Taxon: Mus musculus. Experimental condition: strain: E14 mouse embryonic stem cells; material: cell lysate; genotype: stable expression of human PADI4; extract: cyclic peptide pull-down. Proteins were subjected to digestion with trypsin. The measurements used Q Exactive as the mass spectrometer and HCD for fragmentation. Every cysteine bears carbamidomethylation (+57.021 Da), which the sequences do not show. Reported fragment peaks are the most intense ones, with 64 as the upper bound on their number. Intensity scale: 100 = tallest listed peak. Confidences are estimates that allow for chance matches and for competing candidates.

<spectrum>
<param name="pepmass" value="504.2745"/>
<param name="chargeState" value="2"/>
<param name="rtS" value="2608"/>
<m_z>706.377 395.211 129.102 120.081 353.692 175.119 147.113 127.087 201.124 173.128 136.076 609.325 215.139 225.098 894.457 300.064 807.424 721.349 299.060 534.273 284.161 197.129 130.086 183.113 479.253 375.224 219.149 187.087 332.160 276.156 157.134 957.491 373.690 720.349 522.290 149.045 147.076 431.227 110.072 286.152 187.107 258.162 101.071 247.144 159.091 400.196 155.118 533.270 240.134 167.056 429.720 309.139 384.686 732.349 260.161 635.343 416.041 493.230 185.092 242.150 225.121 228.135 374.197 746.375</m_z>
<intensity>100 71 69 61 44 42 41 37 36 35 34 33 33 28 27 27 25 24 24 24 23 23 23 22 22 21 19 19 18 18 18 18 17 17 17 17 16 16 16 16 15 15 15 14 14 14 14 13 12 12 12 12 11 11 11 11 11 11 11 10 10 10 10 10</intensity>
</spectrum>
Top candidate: LSTPSFVEK
Posterior probability: 99%
Elemental formula: C46H74N10O15
Precursor error: +0.9 ppm
Backbone bonds with an ion: 8 of 8
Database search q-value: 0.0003
Protein: Zinc finger CCCH-type antiviral protein 1 (Zc3hav1, Q3UPF5)
Observed mass: 1006.534 Da
Order not shown by the fragments: none
Matched peaks: 706.377: y6; 395.211: y7-H2O++; 129.102: y1-H2O; 120.081: Imm-F; 353.692: y6++; 147.113: y1; 201.124: b2; 173.128: a2; 609.325: y5; 894.457: y8; 807.424: y7; 284.161: b3-H2O; 130.086: y1-NH3; 183.113: b2-H2O; 375.224: y3; 219.149: int FV-CO; 332.160: int PSF; 276.156: y2; 522.290: y4; 431.227: int PSFV; 247.144: int FV; 185.092: int PS